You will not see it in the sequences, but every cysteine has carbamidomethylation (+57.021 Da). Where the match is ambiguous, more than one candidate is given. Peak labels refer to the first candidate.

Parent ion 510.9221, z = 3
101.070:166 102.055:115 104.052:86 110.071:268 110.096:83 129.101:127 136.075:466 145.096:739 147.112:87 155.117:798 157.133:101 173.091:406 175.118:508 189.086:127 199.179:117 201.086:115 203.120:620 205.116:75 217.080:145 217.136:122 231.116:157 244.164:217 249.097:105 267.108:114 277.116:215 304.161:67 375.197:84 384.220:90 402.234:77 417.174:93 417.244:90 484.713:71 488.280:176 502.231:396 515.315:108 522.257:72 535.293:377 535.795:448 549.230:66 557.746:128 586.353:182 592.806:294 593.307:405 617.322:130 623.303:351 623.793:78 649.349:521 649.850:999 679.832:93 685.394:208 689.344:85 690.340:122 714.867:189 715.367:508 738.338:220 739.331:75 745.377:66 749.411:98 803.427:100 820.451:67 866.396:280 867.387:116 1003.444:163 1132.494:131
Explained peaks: 175.12 is y1 +R | 304.16 is y2 +E | 375.20 is y3 +A | 738.34 is y6 +DTF | 866.40 is y7 +Q | 1003.44 is y8 +H | 502.23 is y8++ | 1132.49 is y9 +E | 679.83 is y11++ +II | 173.09 is b2 +TA | 557.75 is y9-H2O++ | 145.10 is a2 | 101.07 is Q immonium | 102.06 is E immonium | 110.07 is H immonium
Leading candidate: TAIIEHQDTFAER [confident]
Chemical formula: C66H103N19O23
Monoisotopic mass: 1529.7474 Da
Order not fixed by the main ion series: T1-A2, D8-F10

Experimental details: The enzyme used for digestion was trypsin. Mass spectrometer: Q Exactive HF-X.